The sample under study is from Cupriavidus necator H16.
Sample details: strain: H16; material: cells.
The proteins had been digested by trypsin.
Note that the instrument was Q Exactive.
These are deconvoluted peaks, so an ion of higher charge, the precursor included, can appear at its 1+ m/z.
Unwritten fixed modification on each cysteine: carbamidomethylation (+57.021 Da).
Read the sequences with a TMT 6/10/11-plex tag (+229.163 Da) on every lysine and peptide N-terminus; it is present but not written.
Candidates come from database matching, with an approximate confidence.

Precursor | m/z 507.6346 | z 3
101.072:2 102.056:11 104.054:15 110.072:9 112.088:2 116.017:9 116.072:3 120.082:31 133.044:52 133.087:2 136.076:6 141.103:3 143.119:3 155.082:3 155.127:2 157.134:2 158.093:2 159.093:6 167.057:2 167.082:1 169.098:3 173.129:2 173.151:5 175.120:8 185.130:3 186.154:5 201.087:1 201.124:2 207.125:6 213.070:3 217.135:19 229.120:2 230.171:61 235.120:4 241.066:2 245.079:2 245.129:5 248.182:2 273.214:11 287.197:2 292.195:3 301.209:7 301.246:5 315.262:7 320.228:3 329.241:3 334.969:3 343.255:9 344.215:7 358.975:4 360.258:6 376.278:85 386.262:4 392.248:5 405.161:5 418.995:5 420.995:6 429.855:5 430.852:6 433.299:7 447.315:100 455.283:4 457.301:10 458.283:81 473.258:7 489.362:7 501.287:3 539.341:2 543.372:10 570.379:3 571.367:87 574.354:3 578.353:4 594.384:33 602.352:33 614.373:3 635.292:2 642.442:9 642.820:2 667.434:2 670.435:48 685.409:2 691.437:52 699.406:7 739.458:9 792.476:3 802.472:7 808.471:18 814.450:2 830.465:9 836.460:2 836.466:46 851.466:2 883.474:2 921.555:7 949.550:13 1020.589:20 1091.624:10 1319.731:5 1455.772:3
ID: IDLVCPFAK
Certainty: confident, 99%
Modifications: only the fixed ones; Molecular formula: C65[13C]8H119N13[15N]2O17S; Mass error: -1.2 ppm; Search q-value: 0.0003; Protein's organism: Cupriavidus necator; Measured neutral mass: 1519.882 Da; Termini: one end was not made by the enzyme
Interpreted peaks:
* 376.278 = y1
* 447.315 = y2
* 594.384 = y3
* 691.437 = y4
* 851.466 = y5
* 343.255 = b1
* 458.283 = b2
* 571.367 = b3
* 670.435 = b4
* 830.465 = b5
* 315.262 = a1
* 543.372 = a3
* 642.442 = a4
* 802.472 = a5
* 201.124 = int DL-CO
* 217.135 = int PF-CO
* 229.120 = int DL
* 245.129 = int PF
* 405.161 = int CPF
* 120.082 = immonium F
* 133.044 = immonium C(cam)
* 230.171 = intact tag